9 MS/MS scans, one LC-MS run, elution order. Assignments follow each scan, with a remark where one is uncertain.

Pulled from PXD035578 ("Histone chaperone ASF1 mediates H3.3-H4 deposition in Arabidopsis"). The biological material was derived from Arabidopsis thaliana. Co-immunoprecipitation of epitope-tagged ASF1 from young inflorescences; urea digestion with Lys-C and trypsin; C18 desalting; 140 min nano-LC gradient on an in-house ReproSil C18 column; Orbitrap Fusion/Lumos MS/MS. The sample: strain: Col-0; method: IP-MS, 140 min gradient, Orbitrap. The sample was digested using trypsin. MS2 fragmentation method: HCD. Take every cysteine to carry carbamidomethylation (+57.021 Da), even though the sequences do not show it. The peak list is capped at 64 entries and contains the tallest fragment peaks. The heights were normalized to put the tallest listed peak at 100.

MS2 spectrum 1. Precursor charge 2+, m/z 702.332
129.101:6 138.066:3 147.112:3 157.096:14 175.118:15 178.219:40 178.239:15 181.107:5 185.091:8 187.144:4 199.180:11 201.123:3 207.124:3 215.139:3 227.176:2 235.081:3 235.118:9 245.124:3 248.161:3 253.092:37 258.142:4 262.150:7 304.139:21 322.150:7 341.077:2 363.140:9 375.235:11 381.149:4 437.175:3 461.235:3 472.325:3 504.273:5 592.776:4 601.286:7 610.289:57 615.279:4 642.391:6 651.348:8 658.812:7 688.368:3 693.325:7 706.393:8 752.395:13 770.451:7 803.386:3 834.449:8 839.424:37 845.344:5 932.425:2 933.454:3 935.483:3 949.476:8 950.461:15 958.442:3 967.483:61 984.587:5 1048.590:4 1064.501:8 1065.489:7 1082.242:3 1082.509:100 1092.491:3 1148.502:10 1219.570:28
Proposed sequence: SPHDQSTFEISR - confident
PTMs: none | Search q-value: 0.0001
Peak identities: 157.096 a2, 175.118 y1, 185.091 b2, 201.123 int IS, 207.124 int PH-CO, 235.118 int PH, 245.124 y2-NH3, 253.092 int HD, 262.150 y2, 304.139 b3-H2O, 322.150 b3, 375.235 y3, 381.149 int HDQ, 437.175 b4, 504.273 y4, 601.286 y10-H2O(2+), 610.289 y10(2+), 615.279 b11(2+), 651.348 y5, 658.812 y11(2+), 693.325 precursor-H2O(2+), 752.395 y6, 839.424 y7, 949.476 y8-H2O, 950.461 y8-NH3, 967.483 y8, 1064.501 y9-H2O, 1065.489 y9-NH3, 1082.509 y9, 1219.570 y10

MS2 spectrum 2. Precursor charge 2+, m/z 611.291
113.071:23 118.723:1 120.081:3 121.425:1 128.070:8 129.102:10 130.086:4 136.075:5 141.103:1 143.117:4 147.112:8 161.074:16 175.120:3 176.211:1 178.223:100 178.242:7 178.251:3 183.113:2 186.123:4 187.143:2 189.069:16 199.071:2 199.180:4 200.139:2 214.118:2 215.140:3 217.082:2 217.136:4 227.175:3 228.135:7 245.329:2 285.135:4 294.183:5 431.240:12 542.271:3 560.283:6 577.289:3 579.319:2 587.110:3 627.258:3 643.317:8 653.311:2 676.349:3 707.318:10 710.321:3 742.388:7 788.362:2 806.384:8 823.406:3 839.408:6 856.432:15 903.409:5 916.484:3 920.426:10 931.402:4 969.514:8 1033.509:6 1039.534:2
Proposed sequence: GMLNVM(ox)EHFK - confident
PTMs: oxidation on M6 | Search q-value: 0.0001
Peak identities: 120.081 Imm-F, 129.102 y1-H2O, 130.086 y1-NH3, 147.112 y1, 161.074 a2, 189.069 b2, 294.183 y2, 431.240 y3, 542.271 y4-H2O, 560.283 y4, 643.317 y5-CH4SO, 707.318 y5, 742.388 y6-CH4SO, 806.384 y6, 856.432 y7-CH4SO, 903.409 y7-NH3, 920.426 y7, 969.514 y8-CH4SO, 1033.509 y8

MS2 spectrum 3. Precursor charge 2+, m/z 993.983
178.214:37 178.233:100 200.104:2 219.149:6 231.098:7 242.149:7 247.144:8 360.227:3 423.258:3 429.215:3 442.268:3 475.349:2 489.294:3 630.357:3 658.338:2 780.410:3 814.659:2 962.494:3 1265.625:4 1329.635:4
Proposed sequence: KTEAEVAETTM(ox)EVEYLK - possible
Peak identities: 423.258 y3, 658.338 b6, 780.410 y6, 1265.625 y11-CH4SO, 1329.635 y11

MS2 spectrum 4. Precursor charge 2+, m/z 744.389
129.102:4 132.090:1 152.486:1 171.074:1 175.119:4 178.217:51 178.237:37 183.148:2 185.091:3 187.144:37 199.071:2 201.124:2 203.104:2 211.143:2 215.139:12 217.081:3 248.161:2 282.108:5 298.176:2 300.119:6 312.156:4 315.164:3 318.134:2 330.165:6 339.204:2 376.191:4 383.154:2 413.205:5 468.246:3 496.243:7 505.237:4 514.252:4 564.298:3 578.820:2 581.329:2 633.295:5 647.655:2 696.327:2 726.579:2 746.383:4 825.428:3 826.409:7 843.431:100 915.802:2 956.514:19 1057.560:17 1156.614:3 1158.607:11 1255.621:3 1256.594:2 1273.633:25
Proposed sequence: TLDTTLPLQESNR - confident
PTMs: none | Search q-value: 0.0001
Peak identities: 175.119 y1, 183.148 int LP-CO, 185.091 int TT-H2O, 187.144 a2, 199.071 int DT-H2O, 203.104 int TT, 211.143 int LP, 215.139 b2, 217.081 int DT, 312.156 b3-H2O, 330.165 b3, 339.204 int PLQ, 376.191 y3, 413.205 b4-H2O, 468.246 int PLQE, 505.237 y4, 514.252 b5-H2O, 633.295 y5, 746.383 y6, 825.428 y7-H2O, 826.409 y7-NH3, 843.431 y7, 956.514 y8, 1057.560 y9, 1158.607 y10, 1255.621 y11-H2O, 1273.633 y11

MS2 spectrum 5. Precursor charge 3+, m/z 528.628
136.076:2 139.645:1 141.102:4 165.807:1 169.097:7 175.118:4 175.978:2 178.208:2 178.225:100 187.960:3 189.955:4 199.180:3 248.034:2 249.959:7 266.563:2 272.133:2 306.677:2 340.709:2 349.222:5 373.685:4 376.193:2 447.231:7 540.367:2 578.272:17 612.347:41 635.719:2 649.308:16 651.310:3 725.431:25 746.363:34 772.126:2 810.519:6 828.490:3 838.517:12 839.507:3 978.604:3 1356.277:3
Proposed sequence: LLRNDILPAMASNR - confident
PTMs: none | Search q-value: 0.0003
Peak identities: 141.102 int PA-CO, 169.097 int PA, 175.118 y1, 199.180 a2, 272.133 y2-NH3, 306.677 b5(2+), 373.685 y7(2+), 376.193 y3, 447.231 y4, 578.272 y5, 612.347 b5, 649.308 y6, 725.431 b6, 746.363 y7, 810.519 a7, 838.517 b7

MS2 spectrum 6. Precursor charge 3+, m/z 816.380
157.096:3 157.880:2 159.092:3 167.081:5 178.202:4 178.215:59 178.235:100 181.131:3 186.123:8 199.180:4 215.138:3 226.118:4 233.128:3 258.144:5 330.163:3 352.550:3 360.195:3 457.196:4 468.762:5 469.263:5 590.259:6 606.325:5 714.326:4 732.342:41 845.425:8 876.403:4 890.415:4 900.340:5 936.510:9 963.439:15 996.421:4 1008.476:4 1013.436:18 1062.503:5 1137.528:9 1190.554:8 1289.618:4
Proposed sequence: LPGHDESYNPSLEYIPTEEEK - probable
PTMs: none | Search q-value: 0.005
Peak identities: 258.144 y2-H2O, 330.163 int SLE, 457.196 int PTEE, 590.259 b11-H2O(2+), 714.326 y6-H2O, 732.342 y6, 845.425 y7, 996.421 b9-NH3, 1008.476 y8, 1013.436 b9, 1137.528 y9

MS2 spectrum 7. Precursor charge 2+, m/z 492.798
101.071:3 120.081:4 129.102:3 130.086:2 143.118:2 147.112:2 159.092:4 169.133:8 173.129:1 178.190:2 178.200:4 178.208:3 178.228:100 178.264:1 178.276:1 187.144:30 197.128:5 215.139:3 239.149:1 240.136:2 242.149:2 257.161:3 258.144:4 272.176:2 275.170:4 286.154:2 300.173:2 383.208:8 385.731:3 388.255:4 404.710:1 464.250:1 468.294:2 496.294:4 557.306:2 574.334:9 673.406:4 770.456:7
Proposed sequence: TLPVWLQK - confident
PTMs: none | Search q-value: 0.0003
Peak identities: 101.071 Imm-Q, 129.102 y1-H2O, 130.086 y1-NH3, 147.112 y1, 159.092 Imm-W, 187.144 a2, 197.128 b2-H2O, 215.139 b2, 257.161 y2-H2O, 258.144 y2-NH3, 275.170 y2, 383.208 int PVW, 385.731 y6(2+), 388.255 y3, 496.294 int LPVW, 557.306 y4-NH3, 574.334 y4, 673.406 y5, 770.456 y6

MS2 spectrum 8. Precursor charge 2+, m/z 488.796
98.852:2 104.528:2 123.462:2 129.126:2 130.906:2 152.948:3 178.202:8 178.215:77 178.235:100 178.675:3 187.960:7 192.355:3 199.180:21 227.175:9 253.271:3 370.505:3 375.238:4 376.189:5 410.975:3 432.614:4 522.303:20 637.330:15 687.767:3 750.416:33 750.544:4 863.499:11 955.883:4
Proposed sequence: ILLDFLSR - confident
PTMs: none | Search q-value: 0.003
Peak identities: 199.180 a2, 227.175 b2, 375.238 y3, 376.189 int LDF, 522.303 y4, 637.330 y5, 750.416 y6, 863.499 y7

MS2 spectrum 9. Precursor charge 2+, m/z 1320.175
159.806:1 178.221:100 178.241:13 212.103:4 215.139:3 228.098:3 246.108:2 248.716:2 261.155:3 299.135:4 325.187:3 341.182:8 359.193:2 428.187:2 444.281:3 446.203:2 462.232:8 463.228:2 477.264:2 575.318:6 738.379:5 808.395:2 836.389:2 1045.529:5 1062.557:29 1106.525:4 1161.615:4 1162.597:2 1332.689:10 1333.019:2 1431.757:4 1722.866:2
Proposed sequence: LTGSIPNSFGSFVGNVPNLYLSNNK - probable
PTMs: none | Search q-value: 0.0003
Peak identities: 215.139 b2, 228.098 int TGS-H2O, 246.108 int TGS, 261.155 y2, 299.135 int PNS, 325.187 int IPN, 341.182 b4-H2O, 359.193 b4, 446.203 int PNSF, 462.232 y4, 575.318 y5, 738.379 y6, 1045.529 y9-NH3, 1062.557 y9, 1161.615 y10, 1332.689 y12, 1431.757 y13, 1722.866 y16